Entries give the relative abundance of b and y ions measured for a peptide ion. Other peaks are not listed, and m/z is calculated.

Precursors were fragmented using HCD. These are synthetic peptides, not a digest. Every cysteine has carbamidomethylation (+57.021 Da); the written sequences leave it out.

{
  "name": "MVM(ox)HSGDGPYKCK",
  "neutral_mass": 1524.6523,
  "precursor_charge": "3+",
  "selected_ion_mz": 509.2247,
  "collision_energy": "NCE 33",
  "peak_list": [[147.113, 10, "y1"], [231.116, 33, "b2"], [307.143, 44, "y2"], [348.181, 27, "y5^2"], [376.692, 100, "y6^2"], [378.152, 12, "b3"], [435.238, 15, "y3"], [464.686, 4, "b9^2"], [506.232, 20, "y9^2"], [574.761, 71, "y10^2"], [598.302, 28, "y4"], [648.279, 71, "y11^2"], [690.281, 4, "b12^2"], [695.354, 14, "y5"], [697.813, 45, "y12^2"], [752.376, 35, "y6"], [774.291, 22, "b7"], [831.312, 13, "b8"], [867.403, 5, "y7"], [924.424, 18, "y8"], [1011.456, 37, "y9"]]
}

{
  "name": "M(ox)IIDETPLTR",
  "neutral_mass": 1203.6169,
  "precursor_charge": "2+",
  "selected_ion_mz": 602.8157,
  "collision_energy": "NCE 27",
  "peak_list": [[175.119, 3, "y1"], [261.127, 35, "b2"], [276.167, 2, "y2"], [374.211, 29, "b3"], [389.251, 1, "y3"], [472.756, 1, "y8^2"], [486.303, 21, "y4"], [489.238, 5, "b4"], [587.351, 18, "y5"], [618.280, 3, "b5"], [716.394, 19, "y6"], [719.328, 2, "b6"], [831.421, 78, "y7"], [944.505, 100, "y8"], [1057.589, 5, "y9"]]
}

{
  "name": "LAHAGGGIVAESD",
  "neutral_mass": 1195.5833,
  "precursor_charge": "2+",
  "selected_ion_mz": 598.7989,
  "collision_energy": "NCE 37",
  "peak_list": [[134.045, 39, "y1"], [221.077, 71, "y2"], [322.187, 31, "b3"], [339.190, 3, "b8^2"], [350.119, 3, "y3"], [388.724, 8, "b9^2"], [393.224, 18, "b4"], [450.246, 8, "b5"], [507.267, 8, "b6"], [564.289, 50, "b7"], [677.373, 100, "b8"], [776.441, 48, "b9"], [847.478, 28, "b10"], [976.521, 8, "b11"]]
}

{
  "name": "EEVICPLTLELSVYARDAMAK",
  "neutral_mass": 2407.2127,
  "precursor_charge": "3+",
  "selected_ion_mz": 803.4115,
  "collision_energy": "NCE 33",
  "peak_list": [[147.113, 60, "y1"], [218.150, 49, "y2"], [259.092, 34, "b2"], [349.190, 19, "y3"], [358.161, 23, "b3"], [420.228, 39, "y4"], [612.824, 18, "y11^2"], [677.345, 16, "y12^2"], [691.356, 25, "y6"], [733.887, 20, "y13^2"], [762.393, 16, "y7"], [925.456, 55, "y8"], [1024.524, 39, "y9"], [1026.037, 16, "y18^2"], [1111.556, 100, "y10"], [1224.641, 70, "y11"], [1353.683, 98, "y12"], [1466.767, 46, "y13"]]
}

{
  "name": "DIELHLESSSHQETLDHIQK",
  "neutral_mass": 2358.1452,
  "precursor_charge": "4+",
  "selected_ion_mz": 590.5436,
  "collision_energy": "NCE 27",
  "peak_list": [[147.113, 4, "y1"], [229.118, 13, "b2"], [263.161, 1, "y4^2"], [275.171, 2, "y2"], [358.161, 5, "b3"], [525.314, 5, "y4"], [584.623, 6, "y15^3"], [624.820, 2, "y10^2"], [630.310, 29, "y16^3"], [640.341, 2, "y5"], [668.004, 19, "y17^3"], [668.336, 18, "y11^2"], [711.019, 100, "y18^3"], [755.368, 9, "y13^2"], [803.871, 2, "b14^2"], [819.890, 9, "y14^2"], [854.473, 2, "y7"], [876.432, 11, "y15^2"], [983.516, 2, "y8"]]
}

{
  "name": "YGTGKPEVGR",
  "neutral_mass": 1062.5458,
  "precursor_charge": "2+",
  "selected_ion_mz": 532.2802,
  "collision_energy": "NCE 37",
  "peak_list": [[175.119, 4, "y1"], [221.092, 11, "b2"], [232.140, 3, "y2"], [279.156, 4, "y5^2"], [322.140, 2, "b3"], [331.209, 12, "y3"], [343.203, 2, "y6^2"], [371.714, 2, "y7^2"], [379.161, 1, "b4"], [422.238, 4, "y8^2"], [445.224, 2, "b9^2"], [450.749, 8, "y9^2"], [460.251, 3, "y4"], [507.256, 1, "b5"], [557.304, 100, "y5"], [685.399, 5, "y6"], [733.352, 1, "b7"], [742.421, 14, "y7"], [843.468, 6, "y8"], [900.490, 7, "y9"]]
}

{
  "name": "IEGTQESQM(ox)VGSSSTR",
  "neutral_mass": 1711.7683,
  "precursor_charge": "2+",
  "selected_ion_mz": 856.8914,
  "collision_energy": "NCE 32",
  "peak_list": [[175.119, 15, "y1"], [243.134, 32, "b2"], [300.155, 17, "b3"], [450.231, 23, "y4"], [537.263, 20, "y5"], [594.284, 100, "y6"], [693.353, 52, "y7"], [840.388, 29, "y8"], [968.447, 22, "y9"], [1055.479, 84, "y10"], [1184.521, 52, "y11"]]
}

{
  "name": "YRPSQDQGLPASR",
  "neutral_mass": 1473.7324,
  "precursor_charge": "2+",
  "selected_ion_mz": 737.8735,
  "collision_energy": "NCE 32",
  "peak_list": [[175.119, 33, "y1"], [262.151, 5, "y2"], [320.172, 48, "b2"], [430.241, 27, "y4"], [523.257, 3, "b9^2"], [543.325, 3, "y5"], [571.783, 5, "b10^2"], [578.291, 35, "y11^2"], [600.346, 12, "y6"], [632.315, 3, "b5"], [656.342, 6, "y12^2"], [728.405, 95, "y7"], [747.342, 92, "b6"], [843.432, 9, "y8"], [875.401, 6, "b7"], [932.422, 10, "b8"], [971.490, 4, "y9"], [1045.506, 40, "b9"], [1058.522, 8, "y10"], [1155.575, 100, "y11"], [1213.596, 5, "b11"], [1300.628, 11, "b12"]]
}

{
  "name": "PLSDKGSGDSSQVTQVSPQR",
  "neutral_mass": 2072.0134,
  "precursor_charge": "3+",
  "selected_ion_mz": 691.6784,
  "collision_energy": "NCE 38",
  "peak_list": [[175.119, 29, "y1"], [200.619, 3, "y3^2"], [211.144, 31, "b2"], [244.135, 7, "y4^2"], [298.176, 8, "b3"], [303.178, 4, "y2"], [400.230, 41, "y3"], [408.222, 2, "y7^2"], [413.203, 13, "b4"], [429.204, 5, "b9^2"], [472.720, 7, "b10^2"], [487.262, 83, "y4"], [516.236, 10, "b11^2"], [541.298, 11, "b5"], [580.265, 10, "b12^2"], [586.331, 67, "y5"], [598.320, 5, "b6"], [680.323, 3, "b14^2"], [685.352, 4, "b7"], [714.389, 43, "y6"], [815.437, 100, "y7"], [857.400, 9, "b9"], [914.505, 35, "y8"], [944.432, 7, "b10"], [1031.464, 8, "b11"], [1042.564, 5, "y9"], [1159.523, 11, "b12"], [1216.628, 4, "y11"], [1532.730, 2, "y15"]]
}

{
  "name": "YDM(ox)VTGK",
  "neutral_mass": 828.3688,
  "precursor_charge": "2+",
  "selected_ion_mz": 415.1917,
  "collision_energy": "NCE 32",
  "peak_list": [[147.113, 49, "y1"], [204.134, 61, "y2"], [279.098, 28, "b2"], [305.182, 100, "y3"], [404.250, 45, "y4"], [426.133, 12, "b3"], [551.286, 44, "y5"], [666.313, 87, "y6"]]
}

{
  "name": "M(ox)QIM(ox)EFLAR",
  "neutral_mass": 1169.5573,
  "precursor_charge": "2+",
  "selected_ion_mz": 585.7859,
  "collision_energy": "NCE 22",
  "peak_list": [[175.119, 25, "y1"], [246.156, 31, "y2"], [276.101, 77, "b2"], [359.240, 22, "y3"], [389.185, 62, "b3"], [391.697, 3, "y6^2"], [448.239, 11, "y7^2"], [506.309, 28, "y4"], [512.268, 5, "y8^2"], [536.221, 8, "b4"], [635.351, 35, "y5"], [665.263, 9, "b5"], [782.387, 100, "y6"], [812.332, 8, "b6"], [895.471, 93, "y7"], [925.416, 9, "b7"], [996.453, 7, "b8"], [1023.529, 8, "y8"]]
}

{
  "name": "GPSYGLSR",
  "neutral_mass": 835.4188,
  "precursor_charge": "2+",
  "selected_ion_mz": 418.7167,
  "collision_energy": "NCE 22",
  "peak_list": [[155.081, 46, "b2"], [175.119, 3, "y1"], [242.114, 30, "b3"], [262.151, 9, "y2"], [298.164, 1, "y5^2"], [341.680, 6, "y6^2"], [375.235, 12, "y3"], [390.206, 41, "y7^2"], [405.177, 8, "b4"], [432.257, 100, "y4"], [462.198, 2, "b5"], [575.282, 1, "b6"], [595.320, 51, "y5"], [662.314, 1, "b7"], [682.352, 95, "y6"]]
}

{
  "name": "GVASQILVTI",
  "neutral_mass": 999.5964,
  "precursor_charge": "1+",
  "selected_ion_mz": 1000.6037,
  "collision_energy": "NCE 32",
  "peak_list": [[157.097, 9, "b2"], [228.134, 28, "b3"], [233.150, 19, "y2"], [315.166, 24, "b4"], [443.225, 50, "b5"], [556.309, 100, "b6"], [669.393, 81, "b7"], [768.461, 29, "b8"], [869.509, 5, "b9"]]
}